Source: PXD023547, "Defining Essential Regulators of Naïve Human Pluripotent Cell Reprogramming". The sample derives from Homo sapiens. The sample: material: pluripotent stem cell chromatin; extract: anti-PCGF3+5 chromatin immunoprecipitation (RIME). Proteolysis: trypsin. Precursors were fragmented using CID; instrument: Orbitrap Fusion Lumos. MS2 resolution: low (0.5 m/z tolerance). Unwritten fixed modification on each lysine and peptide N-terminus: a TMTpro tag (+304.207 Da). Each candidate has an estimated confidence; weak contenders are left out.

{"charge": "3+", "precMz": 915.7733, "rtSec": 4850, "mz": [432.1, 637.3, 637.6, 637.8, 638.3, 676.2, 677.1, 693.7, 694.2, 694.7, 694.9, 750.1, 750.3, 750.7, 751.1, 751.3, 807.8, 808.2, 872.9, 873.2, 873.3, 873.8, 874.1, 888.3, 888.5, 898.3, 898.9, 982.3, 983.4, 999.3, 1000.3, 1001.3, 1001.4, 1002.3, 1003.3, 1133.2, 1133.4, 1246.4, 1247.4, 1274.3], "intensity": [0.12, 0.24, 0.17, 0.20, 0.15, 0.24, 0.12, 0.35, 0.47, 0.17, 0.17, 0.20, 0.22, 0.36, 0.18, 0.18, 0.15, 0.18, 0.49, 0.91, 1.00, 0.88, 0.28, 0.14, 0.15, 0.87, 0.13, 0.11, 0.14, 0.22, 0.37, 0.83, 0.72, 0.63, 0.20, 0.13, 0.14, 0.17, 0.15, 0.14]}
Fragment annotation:
| m/z | ion |
|---|---|
| 432.1 | y3 +EQR |
| 676.2 | y5 +N(deam)E |
| 1000.3 | y8 +PNL |
| 750.7 | b10^2 |
| 808.2 | b11^2 +N |
| 873.3 | b12^2 +M |
| 983.4 | y8-NH3 |
| 677.1 | y5+i |
Candidates, best first:
* DQ(deam)QSAFYEILNMPNLN(deam)EEQR (25%)
* DQQ(deam)SAFYEILNMPNLN(deam)EEQR (20%)
* DQQSAFYEILN(deam)MPNLN(deam)EEQR (15%)
* something else (40%)
Precursor neutral mass: 2744.298 Da